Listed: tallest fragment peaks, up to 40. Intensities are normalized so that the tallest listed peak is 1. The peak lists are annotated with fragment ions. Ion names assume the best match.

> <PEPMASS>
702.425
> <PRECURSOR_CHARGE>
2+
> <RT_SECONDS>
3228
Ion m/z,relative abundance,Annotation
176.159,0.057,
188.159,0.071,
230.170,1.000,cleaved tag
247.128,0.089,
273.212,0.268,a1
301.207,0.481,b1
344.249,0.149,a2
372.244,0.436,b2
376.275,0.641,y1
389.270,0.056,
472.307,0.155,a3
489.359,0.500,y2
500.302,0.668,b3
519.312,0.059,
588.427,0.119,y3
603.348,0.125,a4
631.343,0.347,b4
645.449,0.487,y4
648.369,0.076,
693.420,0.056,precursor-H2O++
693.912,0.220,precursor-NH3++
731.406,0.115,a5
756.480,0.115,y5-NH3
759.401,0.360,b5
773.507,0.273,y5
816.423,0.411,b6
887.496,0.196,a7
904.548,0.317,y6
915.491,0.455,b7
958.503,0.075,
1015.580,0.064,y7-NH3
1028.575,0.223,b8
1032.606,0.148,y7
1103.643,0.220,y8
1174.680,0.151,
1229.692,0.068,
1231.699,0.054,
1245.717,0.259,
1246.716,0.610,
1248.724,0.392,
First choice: [+229.1629]-AAQMQGVLK[+229.1629] 99%
Formula: C56[13C]8H112N14[15N]2O16S
Monoisotopic mass: 1402.8372 Da
Protein match: Short stop, isoform H (shot, A1Z9J3)
Species: Drosophila melanogaster
Neutral mass: 1402.835 Da
Stretches of unproven order: none

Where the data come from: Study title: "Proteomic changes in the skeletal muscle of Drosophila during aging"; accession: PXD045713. Sample origin: Drosophila melanogaster. Sample conditions: run type: fraction series; strain: w1118; material: thorax (skeletal muscle), male; mixed conditions: age 1 week and 8 weeks; fraction: 1. The enzyme used for digestion was trypsin. MS2 spectra: HCD, acquired on Orbitrap Fusion.